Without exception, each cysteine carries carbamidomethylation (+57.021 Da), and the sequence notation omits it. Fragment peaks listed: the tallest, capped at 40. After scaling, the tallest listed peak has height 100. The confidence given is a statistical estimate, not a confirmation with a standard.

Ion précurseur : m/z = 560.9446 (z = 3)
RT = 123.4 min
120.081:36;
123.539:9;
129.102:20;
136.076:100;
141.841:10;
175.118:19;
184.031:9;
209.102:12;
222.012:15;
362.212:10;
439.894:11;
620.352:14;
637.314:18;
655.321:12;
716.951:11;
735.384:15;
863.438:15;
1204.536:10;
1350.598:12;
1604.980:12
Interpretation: HAMTITYGADGFQLR (0.90)
Mods: none
Cleavages seen: 6 of 14
Source protein: Potassium voltage-gated channel, putative (LtaPh_1915600, A0A640KG64)
Location: 138-152
Residues the ladder does not order: H1-A2, M3-T6, G8-A9, G11-L14
Peak labels:
120.081:36 = imm F;
123.539:9 = n/a;
129.102:20 = n/a;
136.076:100 = imm Y;
141.841:10 = n/a;
175.118:19 = y1;
184.031:9 = n/a;
209.102:12 = b2;
222.012:15 = n/a;
362.212:10 = n/a;
439.894:11 = n/a;
620.352:14 = y5;
637.314:18 = b6-H2O;
655.321:12 = b6;
716.951:11 = n/a;
735.384:15 = y6;
863.438:15 = y8;
1204.536:10 = n/a;
1350.598:12 = n/a;
1604.980:12 = n/a

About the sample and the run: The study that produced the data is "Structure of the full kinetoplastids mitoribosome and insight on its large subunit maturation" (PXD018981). The study covers Leishmania tarentolae and Trypanosoma cruzi cruzi. The digestion used trypsin. How were the spectra acquired? On Q Exactive, using HCD.